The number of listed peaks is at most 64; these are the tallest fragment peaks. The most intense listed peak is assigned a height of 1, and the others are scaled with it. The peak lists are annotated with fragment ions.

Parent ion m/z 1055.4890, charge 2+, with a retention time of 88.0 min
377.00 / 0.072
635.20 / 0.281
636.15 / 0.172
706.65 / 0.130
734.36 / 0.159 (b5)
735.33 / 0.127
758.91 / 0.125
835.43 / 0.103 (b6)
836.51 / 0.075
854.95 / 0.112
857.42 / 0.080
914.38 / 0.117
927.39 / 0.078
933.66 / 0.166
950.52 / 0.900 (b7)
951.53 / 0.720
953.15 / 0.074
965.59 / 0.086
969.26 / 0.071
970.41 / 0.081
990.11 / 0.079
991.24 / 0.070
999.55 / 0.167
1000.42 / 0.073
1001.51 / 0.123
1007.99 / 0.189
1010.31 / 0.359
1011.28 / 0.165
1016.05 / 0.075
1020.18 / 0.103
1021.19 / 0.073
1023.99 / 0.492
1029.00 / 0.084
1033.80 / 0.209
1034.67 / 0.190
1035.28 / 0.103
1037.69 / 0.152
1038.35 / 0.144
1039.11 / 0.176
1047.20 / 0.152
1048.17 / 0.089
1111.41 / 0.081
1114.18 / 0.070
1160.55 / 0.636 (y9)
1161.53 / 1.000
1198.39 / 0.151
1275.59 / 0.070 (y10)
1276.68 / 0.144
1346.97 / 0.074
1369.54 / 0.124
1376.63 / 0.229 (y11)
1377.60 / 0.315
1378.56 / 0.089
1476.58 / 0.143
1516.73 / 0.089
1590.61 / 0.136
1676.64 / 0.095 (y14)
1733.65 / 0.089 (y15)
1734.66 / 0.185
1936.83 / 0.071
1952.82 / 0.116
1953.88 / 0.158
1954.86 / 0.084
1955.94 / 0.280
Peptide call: [TMT6plex]-FGSNVTDC[Carbamidomethyl]SGNFC[Carbamidomethyl]LFR
Probability: 85%
Modifications: a TMT 6/10/11-plex tag on the N-terminus, carbamidomethylation on C8 and carbamidomethylation on C13
Precursor error: +1.1 ppm
Intensity explained: 20%
Bonds covered: 5 of 15
Source protein: Serotransferrin (TF, P02787)
Species: Homo sapiens
Neutral mass: 2108.963 Da
Specificity: one end was not made by the enzyme
Order not fixed by the main ion series: S3-V5, C8-R16

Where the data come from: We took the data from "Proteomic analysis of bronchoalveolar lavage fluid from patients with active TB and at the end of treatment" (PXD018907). Sample origin: Homo sapiens. Recorded for this sample: material: bronchoalveolar lavage fluid supernatant; mixed groups: active TB pretreatment and end of treatment in one TMT set; extract: albumin and IgG depleted, C18 StageTip fractionated peptides; fraction: fraction 8. Digested with trypsin. Mass spectrometer Orbitrap Fusion Lumos, fragmentation CID. Expect fragment mass errors of up to 0.5 m/z.